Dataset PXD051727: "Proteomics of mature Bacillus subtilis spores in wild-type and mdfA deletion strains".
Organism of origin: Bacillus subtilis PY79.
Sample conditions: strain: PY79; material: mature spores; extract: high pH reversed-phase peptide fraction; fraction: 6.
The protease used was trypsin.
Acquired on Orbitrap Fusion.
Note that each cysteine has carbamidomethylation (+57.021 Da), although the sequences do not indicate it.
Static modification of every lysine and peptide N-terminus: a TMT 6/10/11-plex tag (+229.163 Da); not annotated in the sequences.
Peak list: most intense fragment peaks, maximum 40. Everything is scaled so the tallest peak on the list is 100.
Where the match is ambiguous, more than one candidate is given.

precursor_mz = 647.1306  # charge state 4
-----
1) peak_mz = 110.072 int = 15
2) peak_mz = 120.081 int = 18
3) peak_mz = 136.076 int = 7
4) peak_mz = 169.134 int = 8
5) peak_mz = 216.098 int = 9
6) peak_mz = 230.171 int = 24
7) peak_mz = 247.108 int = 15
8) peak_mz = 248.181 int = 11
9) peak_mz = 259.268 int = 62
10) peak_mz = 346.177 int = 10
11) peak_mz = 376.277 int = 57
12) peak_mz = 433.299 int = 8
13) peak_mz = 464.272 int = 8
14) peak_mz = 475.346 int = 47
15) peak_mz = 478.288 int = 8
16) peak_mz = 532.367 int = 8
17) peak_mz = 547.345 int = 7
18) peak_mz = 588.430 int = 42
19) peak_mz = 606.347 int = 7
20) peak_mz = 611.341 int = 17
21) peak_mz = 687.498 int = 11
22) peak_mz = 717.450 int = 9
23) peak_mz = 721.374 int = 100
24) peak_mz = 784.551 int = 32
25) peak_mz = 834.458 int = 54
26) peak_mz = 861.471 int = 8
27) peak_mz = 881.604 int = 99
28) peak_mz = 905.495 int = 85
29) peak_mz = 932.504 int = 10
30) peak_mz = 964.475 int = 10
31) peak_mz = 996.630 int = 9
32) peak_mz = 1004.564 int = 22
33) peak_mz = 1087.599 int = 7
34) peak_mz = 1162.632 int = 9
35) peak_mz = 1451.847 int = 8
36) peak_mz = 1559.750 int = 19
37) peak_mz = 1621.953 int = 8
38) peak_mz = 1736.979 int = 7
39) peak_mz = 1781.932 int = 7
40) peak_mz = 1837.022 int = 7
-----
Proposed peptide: TFQDLAVTGLSQVDPPVLVK [0.99]
PTMs: only the fixed ones; Elemental formula: C113[13C]8H199N25[15N]2O34; Error: +2.0 ppm; Bond coverage: 14 of 19; Protein's organism: Bacillus subtilis; Stretches of unproven order: T1-F2, T8-G9, L10-V13
Peak labels: 120.081 imm. F | 216.098 internal SQ | 230.171 cleaved tag | 376.277 y1+ | 475.346 y2+ | 478.288 b2+ | 588.430 y3+ | 606.347 b3+ | 687.498 y4+ | 721.374 b4+ | 784.551 y5+ | 834.458 b5+ | 881.604 y6+ | 905.495 b6+ | 996.630 y7+ | 1004.564 b7+ | 1087.599 b8-H2O+ | 1162.632 b9+